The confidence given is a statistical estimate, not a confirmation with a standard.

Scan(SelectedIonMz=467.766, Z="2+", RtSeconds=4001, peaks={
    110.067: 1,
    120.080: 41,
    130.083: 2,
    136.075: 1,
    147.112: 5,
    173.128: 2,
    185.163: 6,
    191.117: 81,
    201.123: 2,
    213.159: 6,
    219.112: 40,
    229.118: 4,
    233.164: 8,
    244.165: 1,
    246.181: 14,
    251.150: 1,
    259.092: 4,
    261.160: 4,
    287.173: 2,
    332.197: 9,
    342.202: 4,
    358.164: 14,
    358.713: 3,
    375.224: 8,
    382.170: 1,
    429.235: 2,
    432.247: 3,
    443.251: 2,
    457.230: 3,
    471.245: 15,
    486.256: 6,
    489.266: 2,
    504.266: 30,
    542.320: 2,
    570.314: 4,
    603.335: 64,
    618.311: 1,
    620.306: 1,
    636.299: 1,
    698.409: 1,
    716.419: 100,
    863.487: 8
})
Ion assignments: 147.112 -> y1 +K | 246.181 -> y2 +V | 375.224 -> y3 +E | 504.266 -> y4 +E | 603.335 -> y5 +V | 716.419 -> y6 +L | 358.713 -> y6(2+) | 863.487 -> y7 +F | 432.247 -> y7(2+) | 219.112 -> b2 +AF | 332.197 -> b3 +L | 486.256 -> y4-18 | 698.409 -> y6-18 | 191.117 -> a2 | 185.163 -> internal-LV-28 | 201.123 -> internal-VE-28 | 213.159 -> internal-LV | 229.118 -> internal-VE | 233.164 -> internal-FL-28 | 259.092 -> internal-EE | 261.160 -> internal-FL | 342.202 -> internal-LVE | 457.230 -> internal-VEEV | 471.245 -> internal-LVEE | 120.080 -> Imm-F
Proposed sequence: AFLVEEVK
Match confidence: 99%
Modifications: none
Calculated monoisotopic mass: 933.5171 Da
Bonds covered: 7 of 7
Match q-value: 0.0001
Precursor neutral mass: 933.517 Da

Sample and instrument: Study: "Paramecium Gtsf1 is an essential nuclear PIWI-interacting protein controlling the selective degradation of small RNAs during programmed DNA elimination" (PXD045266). organism=Paramecium triaurelia. Sample details: strain: 51; material: whole cells; time: about 1.5 h before onset of autogamy; extract: anti-FLAG immunoprecipitation. Proteins were digested with trypsin. The data come from LTQ Orbitrap Elite.